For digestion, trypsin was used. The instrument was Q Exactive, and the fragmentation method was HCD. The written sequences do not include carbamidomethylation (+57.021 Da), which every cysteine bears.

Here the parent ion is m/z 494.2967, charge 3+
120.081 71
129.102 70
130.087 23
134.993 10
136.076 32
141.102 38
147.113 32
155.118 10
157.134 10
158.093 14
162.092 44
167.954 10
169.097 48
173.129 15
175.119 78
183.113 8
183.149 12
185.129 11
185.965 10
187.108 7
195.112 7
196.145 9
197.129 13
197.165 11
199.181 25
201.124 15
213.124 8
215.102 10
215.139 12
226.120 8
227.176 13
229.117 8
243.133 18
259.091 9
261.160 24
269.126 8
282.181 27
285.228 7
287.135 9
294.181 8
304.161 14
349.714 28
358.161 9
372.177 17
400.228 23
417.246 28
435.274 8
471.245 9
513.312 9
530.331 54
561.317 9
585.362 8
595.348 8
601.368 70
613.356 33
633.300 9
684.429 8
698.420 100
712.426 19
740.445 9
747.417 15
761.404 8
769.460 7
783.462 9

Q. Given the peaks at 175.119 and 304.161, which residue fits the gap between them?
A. The spacing of 129.042 matches glutamate (E), whose residue mass is 129.043.

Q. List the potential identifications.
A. KIIEEVAPALLER, near certain

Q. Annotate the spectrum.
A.
ion	m/z
y_6	698.420
y_1	175.119
y_5	601.368
y_4	530.331
b_5	613.356
y_3	417.246
y_6^2	349.714
int. PAL	282.181
b_6	712.426
int. IEE	372.177
y_1-NH3	158.093
y_2	304.161
y_2-NH3	287.135
int. IEEV	471.245
int. EEV	358.161
b_7	783.462
a_6	684.429
a_5	585.362
b_5-H2O	595.348
y_7	769.460

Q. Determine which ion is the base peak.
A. m/z 698.420 is assigned as y_6, that is, the last 6 residues (PALLER), charge 1+.

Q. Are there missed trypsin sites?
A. No cut occurred after K1, so the count is 1.

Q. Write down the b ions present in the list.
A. b5, b6 and b7.